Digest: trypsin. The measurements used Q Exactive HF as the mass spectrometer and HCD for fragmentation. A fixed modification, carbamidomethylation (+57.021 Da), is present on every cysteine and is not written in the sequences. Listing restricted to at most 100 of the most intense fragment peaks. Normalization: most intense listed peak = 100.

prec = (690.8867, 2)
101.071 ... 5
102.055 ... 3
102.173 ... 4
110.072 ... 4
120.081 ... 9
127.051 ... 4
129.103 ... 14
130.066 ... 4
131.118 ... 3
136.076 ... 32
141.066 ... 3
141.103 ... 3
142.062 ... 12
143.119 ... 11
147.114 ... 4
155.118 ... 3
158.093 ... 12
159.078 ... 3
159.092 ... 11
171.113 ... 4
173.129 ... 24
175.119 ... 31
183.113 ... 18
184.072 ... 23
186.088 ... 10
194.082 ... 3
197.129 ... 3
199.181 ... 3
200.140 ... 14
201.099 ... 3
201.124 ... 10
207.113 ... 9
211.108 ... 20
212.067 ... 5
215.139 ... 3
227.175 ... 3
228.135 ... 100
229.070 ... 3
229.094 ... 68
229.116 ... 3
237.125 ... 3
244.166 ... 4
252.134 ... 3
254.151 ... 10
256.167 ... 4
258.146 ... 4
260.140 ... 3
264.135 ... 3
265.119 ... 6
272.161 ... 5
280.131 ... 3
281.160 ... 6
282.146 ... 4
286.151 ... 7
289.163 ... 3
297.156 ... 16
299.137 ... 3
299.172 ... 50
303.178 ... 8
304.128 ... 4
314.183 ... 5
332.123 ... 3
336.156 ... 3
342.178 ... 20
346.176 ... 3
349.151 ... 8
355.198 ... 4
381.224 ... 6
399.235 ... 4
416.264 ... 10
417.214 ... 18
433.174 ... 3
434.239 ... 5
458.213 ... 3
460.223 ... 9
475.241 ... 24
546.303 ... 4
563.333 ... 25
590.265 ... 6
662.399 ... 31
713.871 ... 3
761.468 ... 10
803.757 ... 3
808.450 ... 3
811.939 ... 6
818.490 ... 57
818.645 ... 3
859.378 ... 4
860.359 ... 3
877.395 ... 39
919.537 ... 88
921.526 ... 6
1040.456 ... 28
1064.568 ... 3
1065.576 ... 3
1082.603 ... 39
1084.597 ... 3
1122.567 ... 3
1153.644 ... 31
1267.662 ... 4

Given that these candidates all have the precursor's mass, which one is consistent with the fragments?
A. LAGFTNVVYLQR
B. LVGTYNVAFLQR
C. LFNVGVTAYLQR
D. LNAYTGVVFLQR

Answer: D
Matched b and y ions: 4 for A, 5 for B, 4 for C and 12 for D.

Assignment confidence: very strong, 99%
Peak labels: {"175.119": "y1", "303.178": "y2", "416.264": "y3", "563.333": "y4", "662.399": "y5", "761.468": "y6", "818.490": "y7", "919.537": "y8", "1082.603": "y9", "1153.644": "y10", "228.135": "b2", "299.172": "b3", "158.093": "y1-NH3", "286.151": "y2-NH3", "399.235": "y3-NH3", "546.303": "y4-NH3", "1065.576": "y9-NH3", "211.108": "b2-NH3", "281.160": "b3-H2O", "282.146": "b3-NH3", "200.140": "a2", "141.066": "internal-TG-H2O", "159.078": "internal-TG", "186.088": "internal-NA", "237.125": "internal-YT-CO", "256.167": "internal-GVV", "258.146": "internal-TGV", "265.119": "internal-YT", "336.156": "internal-AYT", "349.151": "internal-NAY", "101.071": "immonium Q", "120.081": "immonium F", "136.076": "immonium Y"}